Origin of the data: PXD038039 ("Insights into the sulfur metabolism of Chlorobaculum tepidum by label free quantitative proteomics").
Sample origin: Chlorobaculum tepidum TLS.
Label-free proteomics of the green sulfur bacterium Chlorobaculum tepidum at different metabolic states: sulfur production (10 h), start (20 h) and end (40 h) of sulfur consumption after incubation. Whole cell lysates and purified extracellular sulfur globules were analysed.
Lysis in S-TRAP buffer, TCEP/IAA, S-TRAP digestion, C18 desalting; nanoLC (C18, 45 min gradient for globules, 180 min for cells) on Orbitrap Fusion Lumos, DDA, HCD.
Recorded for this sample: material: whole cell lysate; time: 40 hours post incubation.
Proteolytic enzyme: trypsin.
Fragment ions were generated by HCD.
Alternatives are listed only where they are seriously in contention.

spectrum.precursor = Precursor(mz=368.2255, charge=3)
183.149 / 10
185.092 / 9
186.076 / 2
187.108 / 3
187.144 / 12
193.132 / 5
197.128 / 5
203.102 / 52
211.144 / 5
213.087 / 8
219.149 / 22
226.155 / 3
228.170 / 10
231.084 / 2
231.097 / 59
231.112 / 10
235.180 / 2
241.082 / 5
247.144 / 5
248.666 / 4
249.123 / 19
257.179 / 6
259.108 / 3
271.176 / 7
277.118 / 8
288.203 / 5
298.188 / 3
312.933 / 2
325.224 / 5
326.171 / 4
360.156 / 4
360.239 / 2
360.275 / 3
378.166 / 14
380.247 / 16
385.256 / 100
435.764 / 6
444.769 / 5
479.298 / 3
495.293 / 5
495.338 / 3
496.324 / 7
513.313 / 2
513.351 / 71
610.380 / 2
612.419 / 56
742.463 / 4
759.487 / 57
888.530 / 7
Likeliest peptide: LTEFVKPLR - 0.99
Formula: C52H87N13O13
Intensity explained: 92%
Bonds covered: 7 of 8
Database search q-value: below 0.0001
Measured neutral mass: 1101.655 Da
Order taken from the database: L8-R9
Peaks accounted for: 183.149 [PL-28 internal], 187.144 [a2], 193.132 [y3^2+], 197.128 [b2-18], 203.102 [TE-28 internal], 211.144 [PL internal], 213.087 [TE-18 internal], 219.149 [FV-28 internal], 226.155 [KP internal], 228.170 [VK internal], 231.097 [TE internal], 247.144 [FV internal], 248.666 [y4-17^2+], 249.123 [EF-28 internal], 257.179 [y4^2+], 259.108 [EF-18 internal], 271.176 [y2-17], 277.118 [EF internal], 288.203 [y2], 325.224 [VKP internal], 326.171 [b3-18], 360.156 [TEF-18 internal], 378.166 [TEF internal], 380.247 [y6^2+], 385.256 [y3], 435.764 [y7-18^2+], 444.769 [y7^2+], 495.293 [y8^2+], 495.338 [y4-18], 496.324 [y4-17], 513.351 [y4], 612.419 [y5], 742.463 [y6-17], 759.487 [y6], 888.530 [y7]